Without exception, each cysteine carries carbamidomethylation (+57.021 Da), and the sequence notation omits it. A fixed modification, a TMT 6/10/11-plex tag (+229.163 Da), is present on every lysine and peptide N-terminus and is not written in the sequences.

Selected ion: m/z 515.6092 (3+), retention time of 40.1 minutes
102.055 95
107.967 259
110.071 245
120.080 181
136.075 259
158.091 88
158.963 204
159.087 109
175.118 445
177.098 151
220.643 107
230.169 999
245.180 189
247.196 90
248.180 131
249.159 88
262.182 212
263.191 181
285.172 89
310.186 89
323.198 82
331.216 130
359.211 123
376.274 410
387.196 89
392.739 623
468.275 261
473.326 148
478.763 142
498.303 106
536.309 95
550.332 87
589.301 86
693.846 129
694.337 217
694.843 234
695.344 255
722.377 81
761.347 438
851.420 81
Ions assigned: none
Likeliest peptide: no confident match

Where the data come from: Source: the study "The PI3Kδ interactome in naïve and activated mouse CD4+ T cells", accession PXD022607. The specimen is from Mus musculus. Conditions of this sample: material: CD4+ T cell blasts; extract: streptavidin affinity purification; mixed: p110δ-AviTag vs control pull-down, unstimulated vs TCR-stimulated. Proteins were subjected to digestion with trypsin. Fragmentation: HCD; instrument: Q Exactive Plus.